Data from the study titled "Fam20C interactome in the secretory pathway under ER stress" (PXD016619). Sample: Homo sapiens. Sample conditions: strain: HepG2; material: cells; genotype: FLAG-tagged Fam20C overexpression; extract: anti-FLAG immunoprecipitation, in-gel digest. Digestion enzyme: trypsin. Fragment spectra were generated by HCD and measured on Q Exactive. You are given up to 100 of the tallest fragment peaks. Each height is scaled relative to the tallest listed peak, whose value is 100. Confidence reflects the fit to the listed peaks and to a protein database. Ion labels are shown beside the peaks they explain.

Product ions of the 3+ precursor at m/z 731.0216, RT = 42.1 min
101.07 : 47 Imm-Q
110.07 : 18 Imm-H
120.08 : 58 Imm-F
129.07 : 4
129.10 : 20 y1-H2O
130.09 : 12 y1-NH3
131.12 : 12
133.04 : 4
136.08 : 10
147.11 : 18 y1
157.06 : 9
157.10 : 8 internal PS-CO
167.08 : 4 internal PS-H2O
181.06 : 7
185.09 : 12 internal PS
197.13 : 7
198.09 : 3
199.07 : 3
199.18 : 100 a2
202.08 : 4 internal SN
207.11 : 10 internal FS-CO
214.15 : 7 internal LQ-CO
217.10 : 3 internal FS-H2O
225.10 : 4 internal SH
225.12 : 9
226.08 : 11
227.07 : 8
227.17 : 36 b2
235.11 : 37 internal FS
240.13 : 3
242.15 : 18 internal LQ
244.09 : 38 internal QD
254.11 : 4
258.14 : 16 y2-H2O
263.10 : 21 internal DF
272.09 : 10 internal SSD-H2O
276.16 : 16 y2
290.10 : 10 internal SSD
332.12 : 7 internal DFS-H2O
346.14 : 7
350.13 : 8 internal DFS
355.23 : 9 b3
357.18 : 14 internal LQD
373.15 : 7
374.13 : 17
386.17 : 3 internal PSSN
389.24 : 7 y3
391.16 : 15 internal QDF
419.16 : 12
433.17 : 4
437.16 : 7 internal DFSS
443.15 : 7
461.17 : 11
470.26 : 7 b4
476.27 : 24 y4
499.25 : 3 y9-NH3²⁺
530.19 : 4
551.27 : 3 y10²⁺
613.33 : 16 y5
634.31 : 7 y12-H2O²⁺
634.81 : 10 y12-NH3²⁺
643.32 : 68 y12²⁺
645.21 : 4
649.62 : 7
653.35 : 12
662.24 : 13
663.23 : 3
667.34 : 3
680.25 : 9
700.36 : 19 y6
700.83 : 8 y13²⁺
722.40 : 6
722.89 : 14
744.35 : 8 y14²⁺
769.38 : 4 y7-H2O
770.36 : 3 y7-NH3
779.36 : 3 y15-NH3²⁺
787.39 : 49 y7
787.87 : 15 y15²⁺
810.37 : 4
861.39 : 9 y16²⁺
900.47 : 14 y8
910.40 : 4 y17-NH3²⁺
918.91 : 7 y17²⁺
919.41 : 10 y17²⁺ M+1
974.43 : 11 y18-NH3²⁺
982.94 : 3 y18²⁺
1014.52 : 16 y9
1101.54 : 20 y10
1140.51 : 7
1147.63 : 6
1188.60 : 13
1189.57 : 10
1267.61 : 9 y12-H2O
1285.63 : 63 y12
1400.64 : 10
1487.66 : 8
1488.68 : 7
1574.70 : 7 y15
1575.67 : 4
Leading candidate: ILQDFSSDPSSNLSSHSLEK, 99%
Modified residues: none
Theoretical neutral mass: 2190.0441 Da
Precursor error: -0.5 ppm
Explained intensity: 77%
Backbone bonds with an ion: 17 of 19
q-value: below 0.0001
Observed mass: 2190.043 Da
Order not fixed by the main ion series: P9-S10